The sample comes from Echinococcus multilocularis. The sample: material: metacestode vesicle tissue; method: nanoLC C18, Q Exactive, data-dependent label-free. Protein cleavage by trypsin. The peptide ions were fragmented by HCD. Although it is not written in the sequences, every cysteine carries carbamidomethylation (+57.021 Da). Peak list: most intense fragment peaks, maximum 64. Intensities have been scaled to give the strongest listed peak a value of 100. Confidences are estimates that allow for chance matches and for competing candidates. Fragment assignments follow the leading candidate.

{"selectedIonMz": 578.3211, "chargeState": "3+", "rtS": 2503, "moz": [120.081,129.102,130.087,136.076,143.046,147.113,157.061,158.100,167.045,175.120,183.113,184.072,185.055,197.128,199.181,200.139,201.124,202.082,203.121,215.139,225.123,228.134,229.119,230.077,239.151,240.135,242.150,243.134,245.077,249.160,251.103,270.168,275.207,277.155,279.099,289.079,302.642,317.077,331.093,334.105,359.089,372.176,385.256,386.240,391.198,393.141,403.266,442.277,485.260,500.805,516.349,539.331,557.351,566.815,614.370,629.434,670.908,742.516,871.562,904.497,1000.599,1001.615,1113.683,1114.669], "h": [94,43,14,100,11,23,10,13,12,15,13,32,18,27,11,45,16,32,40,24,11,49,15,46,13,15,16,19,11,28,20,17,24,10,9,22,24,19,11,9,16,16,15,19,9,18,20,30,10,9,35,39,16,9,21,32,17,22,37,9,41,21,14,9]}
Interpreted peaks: 129.102 (y1-H2O) | 130.087 (y1-NH3) | 136.076 (immonium Y) | 147.113 (y1) | 202.082 (a2) | 230.077 (b2) | 275.207 (y2) | 372.176 (int. LEE) | 385.256 (y3-H2O) | 386.240 (y3-NH3) | 391.198 (int. YLN) | 393.141 (b3) | 403.266 (y3) | 485.260 (int. LEEL) | 500.805 (y8++) | 516.349 (y4) | 557.351 (y9++) | 614.370 (y10++) | 629.434 (y5) | 670.908 (y11++) | 742.516 (y6) | 871.562 (y7) | 1000.599 (y8) | 1113.683 (y9)
Interpretation: NDYLNLEELLLQKK (99%)
Mods: none
Molecular formula: C78H129N19O25
Monoisotopic mass: 1731.9407 Da
Backbone bonds with an ion: 12 of 13
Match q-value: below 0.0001
Source protein: Ankyrin repeat domain containing protein (EmuJ_000151300, A0A087VZT6)
Species: Echinococcus multilocularis
Observed mass: 1731.941 Da